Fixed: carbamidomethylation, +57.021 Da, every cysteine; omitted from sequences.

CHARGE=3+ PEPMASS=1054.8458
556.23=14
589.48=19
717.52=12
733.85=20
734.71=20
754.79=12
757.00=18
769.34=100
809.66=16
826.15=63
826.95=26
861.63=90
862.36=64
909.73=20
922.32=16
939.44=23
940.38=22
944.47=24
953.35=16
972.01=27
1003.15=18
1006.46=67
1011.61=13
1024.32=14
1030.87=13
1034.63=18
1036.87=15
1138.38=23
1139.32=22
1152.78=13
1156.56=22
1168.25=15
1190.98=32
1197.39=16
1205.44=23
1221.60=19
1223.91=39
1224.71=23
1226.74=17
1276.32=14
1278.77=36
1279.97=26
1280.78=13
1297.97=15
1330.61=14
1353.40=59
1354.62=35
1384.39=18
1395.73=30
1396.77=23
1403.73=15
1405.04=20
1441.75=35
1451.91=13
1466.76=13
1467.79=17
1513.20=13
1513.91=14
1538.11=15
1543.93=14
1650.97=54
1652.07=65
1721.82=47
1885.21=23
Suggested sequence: [Carbamyl]-ADIIHACDIVEDAAIAYGYNNIQMTLPK 0.45; anything else 0.55
Precursor neutral mass: 3161.516 Da
Fragment assignments: b(14)++ 769.34; b(16)++ 861.63; y(18)++ 1006.46; b(15) 13C 1652.07; b(15)++ 826.15; b(24)++ 1353.40; b(15) 1650.97; b(16) 1721.82; b(22)++ 1223.91; y(11) 1278.77; y(12) 1441.75; b(12) 1395.73; y(11) 13C 1279.97; y(8) 944.47; b(8) 939.44; b(12) 13C 1396.77; b(13)++ 733.85; y(10) 1221.60; y(5) 589.48; b(9)-H2O 1034.63; y(13)++ 757.00; b(25)++ 1403.73; b(13) 1466.76; y(6) 717.52

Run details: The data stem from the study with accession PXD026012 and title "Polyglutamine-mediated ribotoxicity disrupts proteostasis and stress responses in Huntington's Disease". Species in the dataset: Homo sapiens and Mus musculus. Polysome or detergent-resistant aggregate proteins precipitated with methanol-chloroform, reduced, alkylated and trypsin digested in urea. Peptides were separated by nanoLC on a C18 EASY-Spray column and analysed by data-dependent MS/MS on a Q Exactive Plus or Orbitrap Elite. Sample conditions: method: CID, ion trap MS/MS peak list (MaxQuant). The protein sample was treated with trypsin for digestion. MS2 resolution: low (0.5 m/z tolerance).